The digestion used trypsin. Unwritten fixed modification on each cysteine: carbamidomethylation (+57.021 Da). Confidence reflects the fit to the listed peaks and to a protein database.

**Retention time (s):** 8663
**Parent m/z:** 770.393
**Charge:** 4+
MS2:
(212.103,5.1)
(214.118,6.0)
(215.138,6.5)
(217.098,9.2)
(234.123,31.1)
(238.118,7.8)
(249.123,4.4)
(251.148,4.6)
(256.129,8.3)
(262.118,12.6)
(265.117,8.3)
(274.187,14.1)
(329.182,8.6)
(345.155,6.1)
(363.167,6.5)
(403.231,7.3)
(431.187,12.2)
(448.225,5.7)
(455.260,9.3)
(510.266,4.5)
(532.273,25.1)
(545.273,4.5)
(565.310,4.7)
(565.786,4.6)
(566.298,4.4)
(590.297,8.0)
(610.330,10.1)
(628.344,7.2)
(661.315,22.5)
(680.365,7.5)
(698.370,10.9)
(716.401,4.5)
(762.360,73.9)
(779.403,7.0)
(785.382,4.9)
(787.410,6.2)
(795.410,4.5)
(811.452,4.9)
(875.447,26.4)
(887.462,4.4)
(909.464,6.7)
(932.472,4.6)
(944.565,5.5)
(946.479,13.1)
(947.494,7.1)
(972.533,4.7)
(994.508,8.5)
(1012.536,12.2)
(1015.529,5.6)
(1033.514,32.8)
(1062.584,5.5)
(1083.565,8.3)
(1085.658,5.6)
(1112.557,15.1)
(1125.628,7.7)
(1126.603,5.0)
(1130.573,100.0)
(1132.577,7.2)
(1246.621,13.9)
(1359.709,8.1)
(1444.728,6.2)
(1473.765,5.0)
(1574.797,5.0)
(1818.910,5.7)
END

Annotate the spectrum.
274.187 is y2 +VR | 403.231 is y3 +E | 532.273 is y4 +E | 661.315 is y5 +E | 762.360 is y6 +T | 875.447 is y7 +I | 946.479 is y8 +A | 1033.514 is y9 +S | 1130.573 is y10 +P | 565.786 is y10++ | 1444.728 is y13 +SNI | 779.403 is y14++ +L | 262.118 is b2 +NF | 363.167 is b3 +T | 590.297 is b5 +NI | 1112.557 is y10-H2O | 1473.765 is y26-H2O++ | 345.155 is b3-H2O | 1818.910 is b16-NH3 | 909.464 is b16-H2O++ | 234.123 is a2 | 212.103 is PN internal | 215.138 is IT internal | 238.118 is PSA-H2O internal | 249.123 is FT internal | 251.148 is LH internal | 256.129 is PSA internal | 329.182 is TNI internal | 698.370 is PNHVLH internal

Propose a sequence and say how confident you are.
NFTNIYAPNHVLHLSNIPSAITEEEVR
Reliability: 99%
Could also be: none found